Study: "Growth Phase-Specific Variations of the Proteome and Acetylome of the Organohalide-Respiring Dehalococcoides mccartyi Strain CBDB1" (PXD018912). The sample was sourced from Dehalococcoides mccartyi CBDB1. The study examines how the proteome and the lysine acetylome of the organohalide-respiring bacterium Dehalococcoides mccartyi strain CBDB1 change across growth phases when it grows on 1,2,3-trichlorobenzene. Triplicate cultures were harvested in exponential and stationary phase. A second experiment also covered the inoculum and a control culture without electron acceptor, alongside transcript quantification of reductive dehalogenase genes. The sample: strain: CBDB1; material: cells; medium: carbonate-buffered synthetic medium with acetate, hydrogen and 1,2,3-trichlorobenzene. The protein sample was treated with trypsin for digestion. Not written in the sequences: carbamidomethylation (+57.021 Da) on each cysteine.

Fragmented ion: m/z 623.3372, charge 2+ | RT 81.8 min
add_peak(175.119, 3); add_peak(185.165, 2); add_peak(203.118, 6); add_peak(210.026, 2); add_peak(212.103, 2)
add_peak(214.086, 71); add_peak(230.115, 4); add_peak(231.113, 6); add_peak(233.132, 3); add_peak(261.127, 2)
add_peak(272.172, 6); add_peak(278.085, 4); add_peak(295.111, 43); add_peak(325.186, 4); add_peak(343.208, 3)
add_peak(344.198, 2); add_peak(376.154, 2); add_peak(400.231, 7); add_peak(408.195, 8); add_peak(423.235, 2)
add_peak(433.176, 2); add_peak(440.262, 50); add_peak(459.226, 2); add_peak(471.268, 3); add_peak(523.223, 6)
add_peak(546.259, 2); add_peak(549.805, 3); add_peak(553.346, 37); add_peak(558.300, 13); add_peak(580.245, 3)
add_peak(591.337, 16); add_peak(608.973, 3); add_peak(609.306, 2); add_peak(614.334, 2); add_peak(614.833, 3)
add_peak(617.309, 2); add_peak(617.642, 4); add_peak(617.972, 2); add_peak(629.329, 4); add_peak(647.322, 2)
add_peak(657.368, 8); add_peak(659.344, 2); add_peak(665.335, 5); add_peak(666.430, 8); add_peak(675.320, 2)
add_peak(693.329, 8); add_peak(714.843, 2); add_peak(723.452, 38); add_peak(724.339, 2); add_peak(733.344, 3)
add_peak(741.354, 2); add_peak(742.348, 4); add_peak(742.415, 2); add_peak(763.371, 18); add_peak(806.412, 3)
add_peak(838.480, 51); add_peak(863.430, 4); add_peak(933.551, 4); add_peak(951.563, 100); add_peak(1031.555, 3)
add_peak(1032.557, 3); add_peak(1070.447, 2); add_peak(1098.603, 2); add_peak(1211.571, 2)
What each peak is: 951.563 y9, 838.480 y8, 440.262 y4, 295.111 b2, 723.452 y7, 553.346 y5, 591.337 p-CH4SO++, 693.329 b6, 408.195 b3, 666.430 y6, 523.223 b4, 272.172 y2, 231.113 b2-CH4SO, 665.335 a6, 629.329 b6-CH4SO, 933.551 y9-H2O, 549.805 y10++, 806.412 b7, 343.208 y3, 233.132 internal M[Oxidation]L-CO, 580.245 b5, 175.119 y1, 614.833 p-H2O++ iso1, 742.415 b7-CH4SO, 614.334 p-H2O++, 459.226 b4-CH4SO, 423.235 y4-NH3, 344.198 b3-CH4SO, 376.154 internal M[Oxidation]LD, 261.127 internal M[Oxidation]L, 675.320 b6-H2O, 1098.603 y10, 433.176 internal M[Oxidation]LDG
Proposed peptide: FM[Oxidation]LDGILPAPR (0.99)
Mods: oxidation on M2
Elemental formula: C57H92N14O15S
Monoisotopic mass: 1244.6587 Da
Precursor mass error: +0.9 ppm
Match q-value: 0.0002
From protein: Chaperone protein DnaK (dnaK, Q3ZYV1)
Residues: 457-467
Species: Dehalococcoides mccartyi